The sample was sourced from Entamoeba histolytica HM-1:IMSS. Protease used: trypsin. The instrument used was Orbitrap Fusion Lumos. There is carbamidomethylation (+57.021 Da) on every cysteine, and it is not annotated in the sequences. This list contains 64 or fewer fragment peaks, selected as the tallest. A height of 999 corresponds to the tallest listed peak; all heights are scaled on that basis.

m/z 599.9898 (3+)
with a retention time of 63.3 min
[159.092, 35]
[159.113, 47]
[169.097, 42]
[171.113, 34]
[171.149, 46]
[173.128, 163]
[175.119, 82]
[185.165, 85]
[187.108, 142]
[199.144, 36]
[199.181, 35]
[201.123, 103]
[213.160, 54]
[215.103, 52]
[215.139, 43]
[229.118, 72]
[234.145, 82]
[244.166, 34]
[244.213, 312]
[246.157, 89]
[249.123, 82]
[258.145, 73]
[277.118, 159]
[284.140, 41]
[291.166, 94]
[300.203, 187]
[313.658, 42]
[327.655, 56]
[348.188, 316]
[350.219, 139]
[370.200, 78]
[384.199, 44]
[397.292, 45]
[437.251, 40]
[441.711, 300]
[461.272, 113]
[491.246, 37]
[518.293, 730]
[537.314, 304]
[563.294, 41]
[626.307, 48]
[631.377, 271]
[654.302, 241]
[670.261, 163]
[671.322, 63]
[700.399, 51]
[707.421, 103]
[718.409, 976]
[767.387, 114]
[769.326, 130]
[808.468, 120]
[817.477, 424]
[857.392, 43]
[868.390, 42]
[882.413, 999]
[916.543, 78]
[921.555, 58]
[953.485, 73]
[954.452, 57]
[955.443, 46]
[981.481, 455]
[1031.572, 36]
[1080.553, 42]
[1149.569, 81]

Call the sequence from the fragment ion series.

The precursor ion at m/z 599.9898 carries charge 3+, so its neutral mass is 1796.948 Da.

y-ion ladder, read starting at the C-terminus, from H2O plus a proton (19.018):
y2 234.145: +215.127 = tentatively K + S, order unknown
y3 291.166: +57.021 = G
y4 348.188: +57.022 = G
y5 461.272: +113.084 = L/I
y6 518.293: +57.021 = G
y7 631.377: +113.084 = L/I
y8 718.409: +87.032 = S
y9 817.477: +99.068 = V
y10 916.543: +99.066 = V
y11 1031.572: +115.029 = D
Interval from the last y ion to the full peptide (MH+): 766.38 = residues not identified by this step

b ladder from the N-terminus, baseline proton = 1.007:
b2 213.160: +212.153 = tentatively L/I + V, order unknown
b3 350.219: +137.059 = H
b4 437.251: +87.032 = S
b6 654.302: +217.051 = tentatively C(+57.02) + G, order unknown
b7 767.387: +113.085 = L/I
b8 882.413: +115.026 = D
b9 981.481: +99.068 = V
b10 1080.553: +99.072 = V

The steps fix [212.153]HS[217.051]LDVVSLGLGG[215.127], where a mass stands for residues that they leave open. L = Leu or Ile.

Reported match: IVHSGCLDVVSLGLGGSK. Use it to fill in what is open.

212.153 Da is IV, whose residues add up to 212.152.
217.051 Da is GC[Carbamidomethyl], whose residues add up to 217.052.
215.127 Da is SK, whose residues add up to 215.127.
Whole peptide: calculated 1796.945 Da, measured 1796.948.

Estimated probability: 99%
Explained peaks:
int VS-CO 159.113
int VS-H2O 169.097
int LG 171.113
int VV-CO 171.149
int SL-CO 173.128
a_2 185.165
int VS 187.108
int VV 199.144
int SL 201.123
b_2 213.160
int DV 215.103
int LD 229.118
y_2 234.145
int SLG 258.145
y_3 291.166
b_6^2 327.655
y_4 348.188
b_3 350.219
b_7^2 384.199
b_4 437.251
b_8^2 441.711
y_5 461.272
b_9^2 491.246
y_6 518.293
a_6 626.307
y_7 631.377
b_6 654.302
y_8-H2O 700.399
y_8 718.409
b_7 767.387
y_9 817.477
b_8 882.413
y_10 916.543
a_9 953.485
b_9 981.481
y_11 1031.572
b_10 1080.553
b_11-H2O 1149.569